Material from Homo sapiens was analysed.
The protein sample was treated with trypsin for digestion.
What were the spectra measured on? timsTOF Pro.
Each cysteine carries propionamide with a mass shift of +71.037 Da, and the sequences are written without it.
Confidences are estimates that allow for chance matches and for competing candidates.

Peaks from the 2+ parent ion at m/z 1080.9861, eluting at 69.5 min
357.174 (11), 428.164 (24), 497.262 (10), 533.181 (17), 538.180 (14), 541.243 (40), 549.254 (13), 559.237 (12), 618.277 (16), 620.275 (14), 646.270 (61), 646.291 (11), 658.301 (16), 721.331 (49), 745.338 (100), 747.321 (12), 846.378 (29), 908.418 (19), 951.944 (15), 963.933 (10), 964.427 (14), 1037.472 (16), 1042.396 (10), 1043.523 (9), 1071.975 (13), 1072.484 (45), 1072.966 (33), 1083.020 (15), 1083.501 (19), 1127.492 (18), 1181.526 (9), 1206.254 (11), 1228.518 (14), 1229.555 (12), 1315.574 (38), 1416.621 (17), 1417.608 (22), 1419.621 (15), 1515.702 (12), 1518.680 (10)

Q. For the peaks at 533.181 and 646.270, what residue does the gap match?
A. The residue matching the gap of 113.089 is leucine or isoleucine (L/I), residue mass 113.084.

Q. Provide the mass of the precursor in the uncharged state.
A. By the relation M = (m/z − 1.00728) × 2, M is 2159.958 Da.

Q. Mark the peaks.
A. 745.338 b6, 646.270 b5, 721.331 y6, 1072.484 prec-NH3^2, 1315.574 y11, 846.378 b7, 1127.492 y9, 533.181 b4, 1416.621 y12, 618.277 a5, 1037.472 y17^2, 658.301 y11^2, 620.275 y5, 1228.518 y10, 964.427 y8, 1071.975 prec-H2O^2, 549.254 y4, 1515.702 y13, 559.237 int. PCCI

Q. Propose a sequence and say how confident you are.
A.
- SPCCIVTSTYGWTANMER | 99%